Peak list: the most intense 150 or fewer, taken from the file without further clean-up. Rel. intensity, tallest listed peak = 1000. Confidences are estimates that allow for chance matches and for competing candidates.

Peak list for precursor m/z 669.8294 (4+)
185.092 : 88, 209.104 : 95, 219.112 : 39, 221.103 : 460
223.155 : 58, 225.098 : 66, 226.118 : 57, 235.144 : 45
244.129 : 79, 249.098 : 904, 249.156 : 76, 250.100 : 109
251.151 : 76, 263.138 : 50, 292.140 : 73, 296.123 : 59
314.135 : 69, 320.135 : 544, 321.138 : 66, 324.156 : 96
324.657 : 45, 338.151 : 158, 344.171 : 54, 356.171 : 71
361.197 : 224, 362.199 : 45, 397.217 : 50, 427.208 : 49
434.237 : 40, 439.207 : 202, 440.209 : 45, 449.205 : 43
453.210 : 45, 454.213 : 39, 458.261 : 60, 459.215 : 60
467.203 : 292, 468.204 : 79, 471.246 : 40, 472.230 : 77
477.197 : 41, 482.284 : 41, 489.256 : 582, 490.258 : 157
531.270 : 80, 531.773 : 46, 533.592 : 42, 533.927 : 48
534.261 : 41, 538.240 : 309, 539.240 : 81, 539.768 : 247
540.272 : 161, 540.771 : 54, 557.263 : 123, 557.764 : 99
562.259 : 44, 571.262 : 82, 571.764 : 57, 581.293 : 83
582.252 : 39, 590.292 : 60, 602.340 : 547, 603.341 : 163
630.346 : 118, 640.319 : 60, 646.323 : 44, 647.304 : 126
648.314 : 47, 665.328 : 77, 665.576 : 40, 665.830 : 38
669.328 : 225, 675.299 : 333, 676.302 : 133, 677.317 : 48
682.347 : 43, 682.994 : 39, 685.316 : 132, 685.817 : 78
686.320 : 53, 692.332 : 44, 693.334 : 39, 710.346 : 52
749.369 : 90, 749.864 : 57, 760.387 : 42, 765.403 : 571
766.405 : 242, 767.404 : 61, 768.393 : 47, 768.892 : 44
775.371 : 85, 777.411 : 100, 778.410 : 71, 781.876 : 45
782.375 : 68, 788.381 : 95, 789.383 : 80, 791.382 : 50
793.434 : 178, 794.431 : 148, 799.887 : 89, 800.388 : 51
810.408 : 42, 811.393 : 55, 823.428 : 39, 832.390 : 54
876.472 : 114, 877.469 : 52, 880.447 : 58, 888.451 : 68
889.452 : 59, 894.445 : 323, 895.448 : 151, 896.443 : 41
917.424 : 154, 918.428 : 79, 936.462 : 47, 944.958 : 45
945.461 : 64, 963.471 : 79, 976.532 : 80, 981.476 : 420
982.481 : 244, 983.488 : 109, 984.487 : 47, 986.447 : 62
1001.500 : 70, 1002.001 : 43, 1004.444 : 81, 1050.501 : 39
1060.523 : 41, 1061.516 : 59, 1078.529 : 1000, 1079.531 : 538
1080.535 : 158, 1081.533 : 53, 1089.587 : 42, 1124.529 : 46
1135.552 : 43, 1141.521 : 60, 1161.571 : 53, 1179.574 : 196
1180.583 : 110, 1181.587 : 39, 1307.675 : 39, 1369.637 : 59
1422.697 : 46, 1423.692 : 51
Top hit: (-17.03)-QHAFAHIESHLDKTPSEYIQWR
Assignment confidence: 99%
PTMs: cyclisation to pyroglutamate on the N-terminus | Calculated monoisotopic mass: 2675.2881 Da | Error: +0.2 ppm | Bonds covered: 18 of 21 | Residues whose order the peaks leave open: Q1-H2, S9-H10, W21-R22
Peak assignments:
y2+	361.197
y3+	489.256
y4+	602.340
y5+	765.403
y6+	894.445
y7+	981.476
y8+	1078.529
y8++	539.768
y9+	1179.574
y9++	590.292
y10+	1307.675
y11+	1422.697
y12++	768.393
y14++	880.447
y15++	944.958
y16++	1001.500
b2+	249.098
b3+	320.135
b4+	467.203
b5+	538.240
b6+	675.299
b6++	338.151
b7+	788.381
b8+	917.424
b8++	459.215
b10+	1141.521
b10++	571.262
b12+	1369.637
b12++	685.316
b13++	749.369
b14++	799.887
b14+++	533.592
y2-NH3+	344.171
y3-H2O+	471.246
y3-NH3+	472.230
y7-H2O+	963.471
y8-H2O+	1060.523
y9-H2O+	1161.571
b4-H2O++	225.098
b9-H2O+	986.447
b10-H2O++	562.259
a2+	221.103
a3+	292.140
a4+	439.207
a6+	647.304
a7+	760.387
p-H2O++++	665.328
p-NH3++++	665.576
int PS	185.092
int HA	209.104
int AF	219.112
int HI-CO	223.155
int DK	244.129
int HI	251.151
int PSE-H2O	296.123
int PSE	314.135
int HAF	356.171
int HAFA	427.208
int SHLD	453.210
int LDKT	458.261
int PSEY	477.197
b2+ iso1	250.100
b3+ iso1	321.138
y2+ iso1	362.199
a4+ iso1	440.209
b4+ iso1	468.204
y3+ iso1	490.258
b14+++ iso1	533.927
b14+++ iso2	534.261
b5+ iso1	539.240
y8++ iso1	540.272
y8++ iso2	540.771
b10++ iso1	571.764
y4+ iso1	603.341
p-NH3++++ iso1	665.830
b6+ iso1	676.302
b12++ iso1	685.817
b12++ iso2	686.320
b13++ iso1	749.864
y5+ iso1	766.405
y5+ iso2	767.404
y12++ iso1	768.892
b7+ iso1	789.383
b14++ iso1	800.388
y6+ iso1	895.448
b8+ iso1	918.428
y15++ iso1	945.461
y7+ iso1	982.481
y7+ iso2	983.488
y7+ iso3	984.487
y16++ iso1	1002.001
y8+ iso1	1079.531
y8+ iso2	1080.535
y8+ iso3	1081.533
y9+ iso1	1180.583
y9+ iso2	1181.587
y11+ iso1	1423.692

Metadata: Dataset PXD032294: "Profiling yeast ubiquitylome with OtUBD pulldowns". Sample species: Saccharomyces cerevisiae. Sample conditions: material: whole cell lysate, affinity pulldown eluate; medium: YPD; time: mid-exponential phase. The protease used was trypsin. MS/MS acquired on Q Exactive.